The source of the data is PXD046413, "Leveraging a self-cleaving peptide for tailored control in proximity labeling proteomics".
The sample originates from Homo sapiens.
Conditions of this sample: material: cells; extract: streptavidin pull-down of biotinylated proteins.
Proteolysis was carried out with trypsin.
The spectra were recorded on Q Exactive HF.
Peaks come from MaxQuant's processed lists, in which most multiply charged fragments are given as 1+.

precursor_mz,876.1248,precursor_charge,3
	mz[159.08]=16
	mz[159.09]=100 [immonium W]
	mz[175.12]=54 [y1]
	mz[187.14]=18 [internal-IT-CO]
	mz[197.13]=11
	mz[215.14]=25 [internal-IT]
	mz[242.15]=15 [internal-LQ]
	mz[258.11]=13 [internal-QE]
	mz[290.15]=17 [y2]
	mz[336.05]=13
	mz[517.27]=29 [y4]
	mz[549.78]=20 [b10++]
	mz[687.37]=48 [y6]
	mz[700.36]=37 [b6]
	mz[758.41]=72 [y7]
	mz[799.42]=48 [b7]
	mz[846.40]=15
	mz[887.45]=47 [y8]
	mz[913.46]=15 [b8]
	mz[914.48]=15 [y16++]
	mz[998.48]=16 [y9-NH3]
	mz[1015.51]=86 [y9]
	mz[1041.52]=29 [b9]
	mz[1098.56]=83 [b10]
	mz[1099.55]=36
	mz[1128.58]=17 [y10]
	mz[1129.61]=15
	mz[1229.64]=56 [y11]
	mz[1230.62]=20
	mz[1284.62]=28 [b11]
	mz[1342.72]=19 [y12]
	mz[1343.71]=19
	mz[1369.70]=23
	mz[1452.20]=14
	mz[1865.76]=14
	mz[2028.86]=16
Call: RVEESVVNQGWITLQEAGINLDR
Reliability: very strong
Mods: none | Elemental formula: C113H184N34O38 | Calculated mass: 2625.3511 Da | Mass error: +0.6 ppm | Bond coverage: 15 of 22 | Measured neutral mass: 2625.353 Da | Order not shown by the fragments: R1-V6, G18-I19, N20-L21